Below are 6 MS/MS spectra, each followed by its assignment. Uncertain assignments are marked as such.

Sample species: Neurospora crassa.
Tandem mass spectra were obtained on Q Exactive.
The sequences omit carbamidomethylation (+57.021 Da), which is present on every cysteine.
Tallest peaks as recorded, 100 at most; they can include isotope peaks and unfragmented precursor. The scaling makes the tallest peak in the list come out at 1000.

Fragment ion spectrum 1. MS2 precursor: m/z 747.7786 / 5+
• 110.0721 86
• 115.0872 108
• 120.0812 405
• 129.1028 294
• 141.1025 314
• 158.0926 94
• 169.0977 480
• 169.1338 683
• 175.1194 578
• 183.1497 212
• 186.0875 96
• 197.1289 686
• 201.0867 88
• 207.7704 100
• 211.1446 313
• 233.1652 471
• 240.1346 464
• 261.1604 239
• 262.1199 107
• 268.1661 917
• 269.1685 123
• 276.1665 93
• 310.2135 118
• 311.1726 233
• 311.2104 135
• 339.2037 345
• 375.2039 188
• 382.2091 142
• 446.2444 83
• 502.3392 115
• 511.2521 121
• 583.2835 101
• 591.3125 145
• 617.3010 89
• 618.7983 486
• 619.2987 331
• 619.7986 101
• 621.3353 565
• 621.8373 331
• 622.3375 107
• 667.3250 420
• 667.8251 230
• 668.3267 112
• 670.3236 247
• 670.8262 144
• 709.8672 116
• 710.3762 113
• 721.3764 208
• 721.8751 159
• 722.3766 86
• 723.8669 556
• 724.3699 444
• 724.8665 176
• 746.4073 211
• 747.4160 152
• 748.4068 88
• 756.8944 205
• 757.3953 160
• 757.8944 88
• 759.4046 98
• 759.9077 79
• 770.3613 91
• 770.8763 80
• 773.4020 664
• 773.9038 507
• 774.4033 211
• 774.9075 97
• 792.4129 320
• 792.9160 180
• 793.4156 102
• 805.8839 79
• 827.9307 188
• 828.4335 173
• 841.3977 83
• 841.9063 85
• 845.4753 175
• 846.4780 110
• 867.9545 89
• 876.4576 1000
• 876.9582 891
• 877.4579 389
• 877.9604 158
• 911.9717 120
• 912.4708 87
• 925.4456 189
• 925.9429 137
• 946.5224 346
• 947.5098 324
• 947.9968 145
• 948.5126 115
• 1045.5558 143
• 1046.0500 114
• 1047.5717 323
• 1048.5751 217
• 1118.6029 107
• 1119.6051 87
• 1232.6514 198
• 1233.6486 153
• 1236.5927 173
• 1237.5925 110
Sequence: none found

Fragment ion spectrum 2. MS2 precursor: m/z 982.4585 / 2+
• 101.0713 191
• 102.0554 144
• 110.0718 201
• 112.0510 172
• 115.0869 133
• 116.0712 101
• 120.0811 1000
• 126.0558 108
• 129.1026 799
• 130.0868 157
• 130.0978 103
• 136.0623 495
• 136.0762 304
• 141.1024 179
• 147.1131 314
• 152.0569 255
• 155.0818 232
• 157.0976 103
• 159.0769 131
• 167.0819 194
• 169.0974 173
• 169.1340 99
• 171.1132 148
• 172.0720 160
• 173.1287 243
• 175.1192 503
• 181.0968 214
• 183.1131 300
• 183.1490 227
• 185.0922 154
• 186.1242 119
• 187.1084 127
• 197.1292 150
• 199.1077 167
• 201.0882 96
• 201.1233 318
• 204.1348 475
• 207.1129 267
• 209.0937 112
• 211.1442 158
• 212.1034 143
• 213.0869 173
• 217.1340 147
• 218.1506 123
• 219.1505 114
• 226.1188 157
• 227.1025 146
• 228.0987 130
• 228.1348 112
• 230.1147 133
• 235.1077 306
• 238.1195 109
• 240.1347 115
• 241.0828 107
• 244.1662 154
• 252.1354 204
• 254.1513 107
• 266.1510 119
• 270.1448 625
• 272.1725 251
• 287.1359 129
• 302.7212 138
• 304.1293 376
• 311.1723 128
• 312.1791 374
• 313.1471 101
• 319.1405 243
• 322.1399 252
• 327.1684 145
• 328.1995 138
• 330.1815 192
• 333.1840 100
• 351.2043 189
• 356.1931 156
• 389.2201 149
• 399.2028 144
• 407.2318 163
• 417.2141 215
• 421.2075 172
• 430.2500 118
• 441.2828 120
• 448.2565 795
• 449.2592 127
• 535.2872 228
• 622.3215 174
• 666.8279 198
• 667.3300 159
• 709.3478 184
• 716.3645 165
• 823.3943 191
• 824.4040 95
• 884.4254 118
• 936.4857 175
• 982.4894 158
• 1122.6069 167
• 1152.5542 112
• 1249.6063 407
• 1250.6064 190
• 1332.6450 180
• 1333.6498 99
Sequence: ISSFVT(ph)PTDLNSSSPFGK (98%)
Formula: C84H131N20O32P
Assigned peaks: immonium F 120.0811, y1-18 129.1026, y1-17 130.0868, y1 147.1131, a2 173.1287, b2-18 183.1131, y2-18 186.1242, y2-17 187.1084, b2 201.1233, y2 204.1348, b3-18 270.1448, int. SSF-18 304.1293, int. SSF 322.1399, y3 351.2043, b4-18 417.2141, int. SSFV 421.2075, y4-18 430.2500, y4 448.2565, y4 isotope 449.2592, y5 535.2872, y6 622.3215, y13-98^2 666.8279, y13-98^2 isotope 667.3300, y7 709.3478, y14-98^2 716.3645, y8 823.3943, y8 isotope 824.4040, y9 936.4857, y11 1152.5542, y12 1249.6063, y12 isotope 1250.6064, y13-98 1332.6450, y13-98 isotope 1333.6498

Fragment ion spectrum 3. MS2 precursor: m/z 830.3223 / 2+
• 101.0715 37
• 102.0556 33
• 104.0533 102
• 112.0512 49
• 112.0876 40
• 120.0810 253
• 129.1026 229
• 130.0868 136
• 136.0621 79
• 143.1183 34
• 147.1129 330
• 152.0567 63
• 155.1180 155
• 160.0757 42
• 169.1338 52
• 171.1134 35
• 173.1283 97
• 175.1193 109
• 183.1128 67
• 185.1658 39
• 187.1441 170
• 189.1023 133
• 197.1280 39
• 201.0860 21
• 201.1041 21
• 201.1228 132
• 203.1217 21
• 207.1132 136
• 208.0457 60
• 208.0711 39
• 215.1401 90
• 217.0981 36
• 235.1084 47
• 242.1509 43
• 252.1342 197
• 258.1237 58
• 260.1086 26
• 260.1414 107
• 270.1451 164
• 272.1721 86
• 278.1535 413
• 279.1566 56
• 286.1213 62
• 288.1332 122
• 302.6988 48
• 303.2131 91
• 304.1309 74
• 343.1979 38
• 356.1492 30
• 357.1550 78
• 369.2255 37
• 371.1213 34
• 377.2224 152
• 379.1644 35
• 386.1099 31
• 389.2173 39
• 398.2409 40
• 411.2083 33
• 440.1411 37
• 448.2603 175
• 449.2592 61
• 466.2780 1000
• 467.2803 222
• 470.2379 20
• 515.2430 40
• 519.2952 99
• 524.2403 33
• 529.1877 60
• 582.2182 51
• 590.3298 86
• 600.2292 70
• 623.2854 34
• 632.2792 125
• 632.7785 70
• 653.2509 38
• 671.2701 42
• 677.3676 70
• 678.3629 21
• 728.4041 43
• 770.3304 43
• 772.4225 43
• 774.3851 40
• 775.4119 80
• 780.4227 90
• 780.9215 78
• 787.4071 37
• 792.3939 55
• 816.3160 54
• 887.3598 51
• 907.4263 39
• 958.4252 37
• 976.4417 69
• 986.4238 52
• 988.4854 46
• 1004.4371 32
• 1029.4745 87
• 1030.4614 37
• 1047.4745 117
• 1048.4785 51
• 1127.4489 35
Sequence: LSS(ph)FAS(ph)DDSAAAVMK (80%); else LS(ph)SFAS(ph)DDSAAAVMK (15%)
The site of the modification is ambiguous.
Assigned peaks, taking the likeliest candidate: immonium M 104.0533, immonium F 120.0810, y1-18 129.1026, y1-17 130.0868, y1 147.1129, a2 173.1283, b2-18 183.1128, b2 201.1228, int. AAV 242.1509, y2-18 260.1414, b3-98 270.1451, y2 278.1535, y2 isotope 279.1566, y3 377.2224, int. S(ph)FA 386.1099, y4 448.2603, y4 isotope 449.2592, y5 519.2952, y11-98^2 524.2403, y6 590.3298, y7 677.3676, y7 isotope 678.3629, y8-18 774.3851, y8 792.3939, y9 907.4263, y10-98 976.4417, y11-98 1047.4745, y11-98 isotope 1048.4785, y11-18 1127.4489

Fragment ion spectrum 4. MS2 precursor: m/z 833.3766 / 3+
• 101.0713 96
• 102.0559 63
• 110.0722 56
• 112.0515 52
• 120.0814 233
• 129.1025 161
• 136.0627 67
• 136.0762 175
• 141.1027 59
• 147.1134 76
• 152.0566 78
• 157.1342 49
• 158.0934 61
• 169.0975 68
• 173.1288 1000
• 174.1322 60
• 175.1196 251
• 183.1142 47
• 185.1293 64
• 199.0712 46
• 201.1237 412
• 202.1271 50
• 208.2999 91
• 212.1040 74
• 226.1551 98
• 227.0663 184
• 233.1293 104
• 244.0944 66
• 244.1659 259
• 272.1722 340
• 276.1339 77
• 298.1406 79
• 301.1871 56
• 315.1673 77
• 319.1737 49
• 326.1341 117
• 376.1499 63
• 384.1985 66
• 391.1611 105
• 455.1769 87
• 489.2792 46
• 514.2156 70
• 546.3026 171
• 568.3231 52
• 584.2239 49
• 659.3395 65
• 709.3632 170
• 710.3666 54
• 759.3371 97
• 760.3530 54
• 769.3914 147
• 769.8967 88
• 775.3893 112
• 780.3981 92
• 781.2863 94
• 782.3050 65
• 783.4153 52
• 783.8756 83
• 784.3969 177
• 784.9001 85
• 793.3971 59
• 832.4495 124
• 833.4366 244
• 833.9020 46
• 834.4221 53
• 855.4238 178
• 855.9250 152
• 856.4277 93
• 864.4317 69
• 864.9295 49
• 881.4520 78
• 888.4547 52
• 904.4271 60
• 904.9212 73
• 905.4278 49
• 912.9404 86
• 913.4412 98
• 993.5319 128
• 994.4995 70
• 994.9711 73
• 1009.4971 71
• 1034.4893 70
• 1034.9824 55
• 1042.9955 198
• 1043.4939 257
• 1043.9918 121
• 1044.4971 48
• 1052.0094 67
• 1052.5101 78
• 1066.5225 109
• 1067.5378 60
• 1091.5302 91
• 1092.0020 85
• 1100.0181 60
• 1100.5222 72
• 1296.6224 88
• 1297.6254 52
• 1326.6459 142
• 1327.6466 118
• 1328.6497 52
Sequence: no peptide assigned

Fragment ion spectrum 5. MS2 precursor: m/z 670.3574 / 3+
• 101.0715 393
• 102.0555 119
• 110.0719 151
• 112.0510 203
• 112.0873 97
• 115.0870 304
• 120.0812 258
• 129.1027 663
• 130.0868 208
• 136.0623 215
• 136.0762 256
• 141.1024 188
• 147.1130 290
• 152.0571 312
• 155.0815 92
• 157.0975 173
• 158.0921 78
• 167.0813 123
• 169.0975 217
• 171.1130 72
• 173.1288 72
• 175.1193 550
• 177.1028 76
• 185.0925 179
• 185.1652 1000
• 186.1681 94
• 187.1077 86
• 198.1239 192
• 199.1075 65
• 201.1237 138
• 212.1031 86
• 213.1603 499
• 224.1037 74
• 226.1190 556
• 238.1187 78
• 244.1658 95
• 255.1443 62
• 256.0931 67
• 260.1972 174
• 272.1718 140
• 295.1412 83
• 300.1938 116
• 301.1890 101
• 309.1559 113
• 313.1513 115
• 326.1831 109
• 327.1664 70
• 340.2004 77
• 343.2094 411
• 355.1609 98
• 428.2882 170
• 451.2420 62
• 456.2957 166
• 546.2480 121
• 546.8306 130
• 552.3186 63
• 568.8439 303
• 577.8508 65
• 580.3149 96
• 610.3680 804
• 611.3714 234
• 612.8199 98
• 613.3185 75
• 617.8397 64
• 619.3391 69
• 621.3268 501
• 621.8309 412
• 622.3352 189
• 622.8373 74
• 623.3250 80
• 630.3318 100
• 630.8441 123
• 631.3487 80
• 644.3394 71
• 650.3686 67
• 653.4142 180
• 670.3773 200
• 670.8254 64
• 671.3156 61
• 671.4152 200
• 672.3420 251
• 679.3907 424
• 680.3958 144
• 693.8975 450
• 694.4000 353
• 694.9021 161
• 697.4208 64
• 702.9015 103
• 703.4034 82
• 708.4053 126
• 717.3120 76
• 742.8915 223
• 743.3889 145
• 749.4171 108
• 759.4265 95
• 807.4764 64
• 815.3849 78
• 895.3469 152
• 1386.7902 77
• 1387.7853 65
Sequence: VISPQPTGGGPLKS(ph)PGLPAR (95%)
Formula: C86H146N25O28P
Assigned peaks: immonium Q 101.0715, immonium R-17 112.0873, y1-17 158.0921, y1 175.1193, a2 185.1652, a2 isotope 186.1681, int. GGP 212.1031, b2 213.1603, int. SPQ-18 295.1412, b3 300.1938, int. QPT-18 309.1559, int. SPQ 313.1513, y3-17 326.1831, int. QPT 327.1664, y7-98^2 340.2004, y3 343.2094, y4 456.2957, y6 610.3680, y6 isotope 611.3714, y7-98 679.3907, y7-98 isotope 680.3958, y15-98^2 693.8975, y15-98^2 isotope 694.4000, y15-98^2 2nd isotope 694.9021, y15^2 742.8915, y15^2 isotope 743.3889, y15-98 1386.7902, y15-98 isotope 1387.7853

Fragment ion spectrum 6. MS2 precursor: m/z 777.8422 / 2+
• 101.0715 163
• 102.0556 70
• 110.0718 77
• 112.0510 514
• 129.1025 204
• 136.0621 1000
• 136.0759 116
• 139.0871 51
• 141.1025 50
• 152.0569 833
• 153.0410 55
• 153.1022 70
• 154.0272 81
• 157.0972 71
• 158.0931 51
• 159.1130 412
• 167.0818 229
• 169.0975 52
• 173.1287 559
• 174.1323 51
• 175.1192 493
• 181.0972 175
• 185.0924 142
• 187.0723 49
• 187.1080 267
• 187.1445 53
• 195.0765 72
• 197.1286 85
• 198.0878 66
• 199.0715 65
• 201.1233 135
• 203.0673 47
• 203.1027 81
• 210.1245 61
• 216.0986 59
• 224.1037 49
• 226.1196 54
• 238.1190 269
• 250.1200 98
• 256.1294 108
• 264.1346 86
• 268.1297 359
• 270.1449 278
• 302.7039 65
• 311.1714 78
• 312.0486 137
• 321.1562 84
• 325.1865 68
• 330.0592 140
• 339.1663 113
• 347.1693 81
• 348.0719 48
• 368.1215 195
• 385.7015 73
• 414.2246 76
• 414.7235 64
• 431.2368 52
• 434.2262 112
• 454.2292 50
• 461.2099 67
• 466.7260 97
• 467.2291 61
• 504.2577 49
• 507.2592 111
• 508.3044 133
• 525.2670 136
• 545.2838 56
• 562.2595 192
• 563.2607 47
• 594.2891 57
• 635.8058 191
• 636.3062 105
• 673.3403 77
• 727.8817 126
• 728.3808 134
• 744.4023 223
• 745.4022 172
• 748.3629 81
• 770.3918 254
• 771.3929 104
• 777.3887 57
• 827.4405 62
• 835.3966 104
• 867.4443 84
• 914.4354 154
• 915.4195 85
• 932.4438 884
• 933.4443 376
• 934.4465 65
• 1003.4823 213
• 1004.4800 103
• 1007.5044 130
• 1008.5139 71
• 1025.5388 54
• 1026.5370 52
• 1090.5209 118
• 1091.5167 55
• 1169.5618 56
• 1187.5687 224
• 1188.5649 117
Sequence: SVT(ph)PSAPSSVTNGDR (98%)
Formula: C59H100N19O28P
Assigned peaks: y1-17 158.0931, a2 159.1130, b2-18 169.0975, y1 175.1192, b2 187.1080, int. PSA-18 238.1190, int. PSA 256.1294, b3-98 270.1449, y3 347.1693, b3 368.1215, b5-98 454.2292, y4 461.2099, y9^2 466.7260, y9^2 isotope 467.2291, b6-98 525.2670, y5 562.2595, y5 isotope 563.2607, y12^2 594.2891, y13-98^2 635.8058, y13-98^2 isotope 636.3062, y7 748.3629, y8 835.3966, y9-18 914.4354, y9-17 915.4195, y9 932.4438, y9 isotope 933.4443, y9 2nd isotope 934.4465, y10 1003.4823, y10 isotope 1004.4800, y11 1090.5209, y11 isotope 1091.5167, y12-18 1169.5618, y12 1187.5687, y12 isotope 1188.5649